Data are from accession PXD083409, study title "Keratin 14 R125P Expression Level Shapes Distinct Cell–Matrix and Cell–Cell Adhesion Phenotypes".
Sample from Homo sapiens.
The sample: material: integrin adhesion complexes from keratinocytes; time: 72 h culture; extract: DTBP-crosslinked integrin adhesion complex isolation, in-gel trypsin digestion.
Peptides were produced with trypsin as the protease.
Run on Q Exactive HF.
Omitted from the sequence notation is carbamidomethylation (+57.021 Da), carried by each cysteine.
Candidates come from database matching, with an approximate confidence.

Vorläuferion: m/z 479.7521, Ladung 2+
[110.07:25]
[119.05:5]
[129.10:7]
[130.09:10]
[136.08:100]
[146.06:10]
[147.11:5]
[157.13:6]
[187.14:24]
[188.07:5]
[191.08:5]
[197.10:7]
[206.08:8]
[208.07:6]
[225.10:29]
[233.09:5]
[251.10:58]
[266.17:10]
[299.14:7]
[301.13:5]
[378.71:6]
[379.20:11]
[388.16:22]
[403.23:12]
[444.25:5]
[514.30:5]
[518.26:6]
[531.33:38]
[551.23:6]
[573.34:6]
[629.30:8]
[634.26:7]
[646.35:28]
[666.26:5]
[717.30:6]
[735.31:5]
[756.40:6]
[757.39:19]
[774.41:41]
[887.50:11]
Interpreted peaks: 129.10 -> y1-H2O | 130.09 -> y1-NH3 | 147.11 -> y1 | 378.71 -> y6-H2O^2 | 379.20 -> y6-NH3^2 | 403.23 -> y3 | 518.26 -> y4 | 646.35 -> y5 | 756.40 -> y6-H2O | 757.39 -> y6-NH3 | 774.41 -> y6
Call: [Acetyl]-AAQKDQQK
Posterior probability: 99%
Other candidates: none close
Elemental formula: C39H67N13O15; Intensity explained: 25%; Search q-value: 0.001; Protein's organism: Homo sapiens